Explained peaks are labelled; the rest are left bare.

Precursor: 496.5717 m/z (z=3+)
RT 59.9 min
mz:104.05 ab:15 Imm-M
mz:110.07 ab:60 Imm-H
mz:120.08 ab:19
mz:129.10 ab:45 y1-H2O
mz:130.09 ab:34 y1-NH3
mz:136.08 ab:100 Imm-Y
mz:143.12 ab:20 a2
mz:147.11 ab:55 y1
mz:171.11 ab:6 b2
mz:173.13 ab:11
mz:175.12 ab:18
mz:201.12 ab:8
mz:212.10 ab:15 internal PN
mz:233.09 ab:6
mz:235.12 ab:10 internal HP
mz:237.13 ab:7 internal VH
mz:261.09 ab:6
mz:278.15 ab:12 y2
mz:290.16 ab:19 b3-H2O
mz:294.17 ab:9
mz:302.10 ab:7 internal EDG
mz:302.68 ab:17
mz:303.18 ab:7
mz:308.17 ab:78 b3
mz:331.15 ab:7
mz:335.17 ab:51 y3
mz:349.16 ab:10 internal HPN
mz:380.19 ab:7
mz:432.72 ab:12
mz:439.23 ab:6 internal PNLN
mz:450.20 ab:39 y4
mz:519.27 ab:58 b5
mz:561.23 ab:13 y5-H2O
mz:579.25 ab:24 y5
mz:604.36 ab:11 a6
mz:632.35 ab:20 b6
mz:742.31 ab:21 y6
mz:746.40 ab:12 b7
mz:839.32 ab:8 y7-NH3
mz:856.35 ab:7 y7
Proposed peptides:
* AVHPNLNYEDGMK (prob. 99%)
Modified residues: none
Elemental formula: C64H98N18O21S
Monoisotopic mass: 1486.6875 Da
Error: +3.9 ppm
Intensity explained: 86%
Bonds covered: 10 of 12
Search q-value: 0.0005
Organism: Caenorhabditis elegans
Stretches of unproven order: A1-V2, P4-N5

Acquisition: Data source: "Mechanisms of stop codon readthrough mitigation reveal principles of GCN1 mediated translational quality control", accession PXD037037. The study covers Caenorhabditis elegans and Homo sapiens. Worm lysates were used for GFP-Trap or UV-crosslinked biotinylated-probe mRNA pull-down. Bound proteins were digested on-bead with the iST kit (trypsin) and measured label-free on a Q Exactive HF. The proteins underwent trypsin digestion. For these measurements the instrument was Q Exactive HF and fragmentation was done by HCD.